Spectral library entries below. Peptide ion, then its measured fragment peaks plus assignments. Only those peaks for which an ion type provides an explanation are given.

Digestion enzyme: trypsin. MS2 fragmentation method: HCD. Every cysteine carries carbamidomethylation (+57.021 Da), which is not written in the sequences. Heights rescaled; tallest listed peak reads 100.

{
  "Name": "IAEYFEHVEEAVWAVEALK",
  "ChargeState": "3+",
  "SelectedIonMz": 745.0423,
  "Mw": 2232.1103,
  "mz": [157.133,159.091,171.112,185.127,201.085,201.122,229.117,237.132,242.185,249.096,258.123,260.195,267.107,300.154,314.169,331.232,357.189,364.149,366.176,371.190,400.222,414.173,442.264,460.275,559.343,630.379,816.457,890.406,915.529,989.464,1115.596,1244.649,1247.558,1318.585,1343.723],
  "RelativeIntensity": [100.0,88.7,23.6,91.6,30.9,18.3,23.8,14.1,22.9,14.6,19.0,28.1,17.4,41.8,20.4,47.4,13.4,14.0,16.9,30.7,13.7,18.0,18.9,40.0,43.2,71.4,79.0,12.7,17.5,19.5,14.0,30.7,14.0,23.9,15.9],
  "label": ["a2","immonium W","int. AV","b2","int. AE","int. VE-CO","int. VE","int. HV","y2-H2O","int. EH-H2O","int. WA","y2","int. EH","int. EAV","b3","y3","int. AVW","int. AEY","int. EHV","int. AVEA","y7-NH3^2+","int. FEH","y4-H2O","y4","y5","y6","y7","b7","y8","b8","y10","y11","b10","b11","y12"]
}
P(correct): 99%